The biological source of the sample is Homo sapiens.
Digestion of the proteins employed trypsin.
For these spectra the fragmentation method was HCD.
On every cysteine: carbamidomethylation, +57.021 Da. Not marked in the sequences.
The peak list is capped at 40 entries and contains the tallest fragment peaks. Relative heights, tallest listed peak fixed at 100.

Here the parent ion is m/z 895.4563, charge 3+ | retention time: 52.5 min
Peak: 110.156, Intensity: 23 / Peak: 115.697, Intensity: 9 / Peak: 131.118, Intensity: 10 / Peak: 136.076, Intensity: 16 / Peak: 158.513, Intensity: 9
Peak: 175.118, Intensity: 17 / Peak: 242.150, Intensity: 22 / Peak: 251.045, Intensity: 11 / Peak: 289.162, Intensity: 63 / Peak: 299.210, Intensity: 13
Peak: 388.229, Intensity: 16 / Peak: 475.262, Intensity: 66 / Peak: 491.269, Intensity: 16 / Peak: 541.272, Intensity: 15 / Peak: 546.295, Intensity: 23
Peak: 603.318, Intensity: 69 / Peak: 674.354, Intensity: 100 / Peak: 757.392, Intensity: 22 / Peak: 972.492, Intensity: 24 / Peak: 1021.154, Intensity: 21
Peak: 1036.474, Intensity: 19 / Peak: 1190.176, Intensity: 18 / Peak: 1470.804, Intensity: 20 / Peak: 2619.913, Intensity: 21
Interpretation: LQSSSVTLYISEVQLNTM[Oxidation]AGASVNR
Probability: 0.90
PTMs: oxidation on M18
Formula: C113H190N32O41S
Mass error: -0.6 ppm
Matched intensity: 67%
Bonds covered: 9 of 24
Measured neutral mass: 2683.347 Da
Explained peaks: 136.08 is imm(Y) | 175.12 is y1 | 242.15 is b2 | 289.16 is y2 | 388.23 is y3 | 475.26 is y4 | 546.30 is y5 | 603.32 is y6 | 674.35 is y7 | 757.39 is y8-CH4SO | 1036.47 is y10